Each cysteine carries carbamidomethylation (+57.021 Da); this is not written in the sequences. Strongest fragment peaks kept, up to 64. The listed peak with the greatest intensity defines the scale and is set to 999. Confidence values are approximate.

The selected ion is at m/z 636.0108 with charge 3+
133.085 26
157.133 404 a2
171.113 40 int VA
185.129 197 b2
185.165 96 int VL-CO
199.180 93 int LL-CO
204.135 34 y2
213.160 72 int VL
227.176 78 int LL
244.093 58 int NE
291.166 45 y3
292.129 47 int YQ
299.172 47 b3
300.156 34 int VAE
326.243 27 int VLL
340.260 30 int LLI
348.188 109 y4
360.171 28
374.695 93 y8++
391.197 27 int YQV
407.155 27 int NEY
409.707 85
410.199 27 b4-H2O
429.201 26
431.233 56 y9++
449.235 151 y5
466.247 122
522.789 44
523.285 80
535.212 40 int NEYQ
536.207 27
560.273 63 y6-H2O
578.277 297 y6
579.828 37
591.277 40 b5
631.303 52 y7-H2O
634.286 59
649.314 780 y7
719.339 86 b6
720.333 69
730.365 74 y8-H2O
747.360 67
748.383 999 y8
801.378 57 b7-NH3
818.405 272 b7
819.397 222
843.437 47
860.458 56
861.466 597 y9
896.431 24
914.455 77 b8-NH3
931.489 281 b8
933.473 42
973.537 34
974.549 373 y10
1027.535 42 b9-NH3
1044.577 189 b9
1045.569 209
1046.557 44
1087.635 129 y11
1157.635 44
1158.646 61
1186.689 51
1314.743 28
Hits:
- AINEYQVLLIVAETGSGK selected as M+1 [90%]
Modified residues: none
Formula: C85H141N21O28
Explained intensity: 80%
Bonds covered: 14 of 17
Protein: Pre-mRNA-splicing factor ATP-dependent RNA helicase-like protein cdc28 (cdc28, Q10752)
Protein positions: 430-447
Species: Schizosaccharomyces pombe
Measured neutral mass: 1905.011 Da (M+1 peak)
Order not shown by the fragments: A1-I2, E4-Y5, G17-K18

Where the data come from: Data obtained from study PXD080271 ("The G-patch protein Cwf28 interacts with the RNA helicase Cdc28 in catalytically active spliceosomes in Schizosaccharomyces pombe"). The sample originates from Schizosaccharomyces pombe. Proteins were cut into peptides with trypsin. MS instrument: LTQ Orbitrap Elite | fragmentation: HCD.